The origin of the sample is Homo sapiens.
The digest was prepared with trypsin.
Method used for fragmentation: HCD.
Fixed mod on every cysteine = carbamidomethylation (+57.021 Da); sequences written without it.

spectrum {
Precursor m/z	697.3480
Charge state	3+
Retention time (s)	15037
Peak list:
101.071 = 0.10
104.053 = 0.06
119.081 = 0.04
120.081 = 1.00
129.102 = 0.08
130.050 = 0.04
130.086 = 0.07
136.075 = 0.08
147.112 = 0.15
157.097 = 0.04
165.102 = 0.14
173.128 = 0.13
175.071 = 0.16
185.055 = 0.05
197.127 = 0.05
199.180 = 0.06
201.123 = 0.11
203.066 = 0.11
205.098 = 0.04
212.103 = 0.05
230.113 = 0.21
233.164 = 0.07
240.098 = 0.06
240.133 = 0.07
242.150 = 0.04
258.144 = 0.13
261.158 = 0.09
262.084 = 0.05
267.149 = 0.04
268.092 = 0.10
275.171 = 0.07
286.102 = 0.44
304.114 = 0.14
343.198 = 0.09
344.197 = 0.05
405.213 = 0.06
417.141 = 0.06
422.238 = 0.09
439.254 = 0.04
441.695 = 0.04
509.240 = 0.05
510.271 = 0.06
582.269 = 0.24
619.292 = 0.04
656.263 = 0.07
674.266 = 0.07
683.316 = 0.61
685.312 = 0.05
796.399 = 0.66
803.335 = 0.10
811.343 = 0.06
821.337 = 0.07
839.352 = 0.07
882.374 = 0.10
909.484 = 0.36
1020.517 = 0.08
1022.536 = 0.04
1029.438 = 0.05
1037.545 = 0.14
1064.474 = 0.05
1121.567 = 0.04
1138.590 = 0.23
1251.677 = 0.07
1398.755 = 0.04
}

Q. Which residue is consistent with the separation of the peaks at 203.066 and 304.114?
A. Gap 101.048: threonine (T), residue mass 101.048.

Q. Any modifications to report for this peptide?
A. No modification to report.

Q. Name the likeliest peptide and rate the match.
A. DSTMGSIFITQLITCFQK
Assignment confidence: near certain, 99%

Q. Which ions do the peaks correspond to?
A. Q immonium = 101.071; M immonium = 104.053; F immonium = 120.081; y1-H2O = 129.102; y1-NH3 = 130.086; y1 = 147.112; internal SI-CO = 173.128; a2 = 175.071; b2-H2O = 185.055; internal SI = 201.123; b2 = 203.066; internal TQ-H2O = 212.103; internal TQ = 230.113; internal IF-CO = 233.164; internal QL = 242.150; y2-NH3 = 258.144; internal IF = 261.158; internal TC = 262.084; y2 = 275.171; b3-H2O = 286.102; b3 = 304.114; internal ITQ = 343.198; y3-NH3 = 405.213; b4-H2O = 417.141; y3 = 422.238; y8-H2O++ = 510.271; y4 = 582.269; y5 = 683.316; y6 = 796.399; b8 = 839.352; y7 = 909.484; y8-NH3 = 1020.517; y8 = 1037.545; y9-NH3 = 1121.567; y9 = 1138.590; y10 = 1251.677

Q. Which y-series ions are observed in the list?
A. y1, y2, y3, y4, y5, y6, y7, y8, y9 and y10.

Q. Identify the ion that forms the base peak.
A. m/z 120.081, ion F immonium, the immonium ion of phenylalanine.

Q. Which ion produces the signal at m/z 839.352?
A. The identity of the m/z 839.352 peak is b8: the first 8 residues (DSTMGSIF), charge 1+.

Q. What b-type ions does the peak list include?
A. b2, b3 and b8.